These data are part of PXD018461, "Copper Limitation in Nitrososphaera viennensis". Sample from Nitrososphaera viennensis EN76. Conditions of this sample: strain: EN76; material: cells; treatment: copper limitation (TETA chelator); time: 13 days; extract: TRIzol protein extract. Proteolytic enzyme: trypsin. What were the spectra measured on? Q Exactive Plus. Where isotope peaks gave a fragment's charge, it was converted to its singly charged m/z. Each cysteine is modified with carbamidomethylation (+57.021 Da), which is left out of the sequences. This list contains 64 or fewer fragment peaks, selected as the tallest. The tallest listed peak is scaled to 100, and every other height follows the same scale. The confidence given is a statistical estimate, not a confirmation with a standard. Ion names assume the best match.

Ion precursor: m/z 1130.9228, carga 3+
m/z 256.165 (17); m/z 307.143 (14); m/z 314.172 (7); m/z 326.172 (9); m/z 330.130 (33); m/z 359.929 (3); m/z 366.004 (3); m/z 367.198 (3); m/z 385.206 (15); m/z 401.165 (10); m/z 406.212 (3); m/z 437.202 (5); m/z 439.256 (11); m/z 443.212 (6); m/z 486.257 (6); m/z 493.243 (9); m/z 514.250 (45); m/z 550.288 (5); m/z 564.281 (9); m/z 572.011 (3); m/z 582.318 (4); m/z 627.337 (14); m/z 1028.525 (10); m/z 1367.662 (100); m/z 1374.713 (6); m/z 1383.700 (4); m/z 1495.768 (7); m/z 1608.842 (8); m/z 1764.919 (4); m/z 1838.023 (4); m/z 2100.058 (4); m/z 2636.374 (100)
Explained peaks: 307.143 [y_2 +CK], 406.212 [y_3 +V], 493.243 [y_4 +S], 564.281 [y_5 +A], 1367.662 [y_12], 1495.768 [y_13 +K], 1608.842 [y_14 +L], 2636.374 [y_23], 256.165 [b_3 +AIA], 385.206 [b_4 +E], 514.250 [b_5 +E], 627.337 [b_6 +I], 367.198 [b_4-H2O], 1764.919 [b_16-H2O], 486.257 [a_5], 314.172 [internal IAE], 326.172 [internal PEV], 330.130 [internal AEE], 439.256 [internal PEVI], 443.212 [internal IAEE]
Rank 1: AIAEEIQPEVIVFDEVLKPSQTYNLASVCK
Posterior probability: 90%
Elemental formula: C152H244N36O49S; Monoisotopic mass: 3389.7429 Da; Precursor mass error: +1.1 ppm; Intensity explained: 87%; From protein: GTPase HflX (hflX, A0A060HSE7); Residues: 61-90; Taxon: Nitrososphaera viennensis; Precursor neutral mass: 3389.747 Da; Stretches of unproven order: A1-A3, P8-V16, P19-L25, C29-K30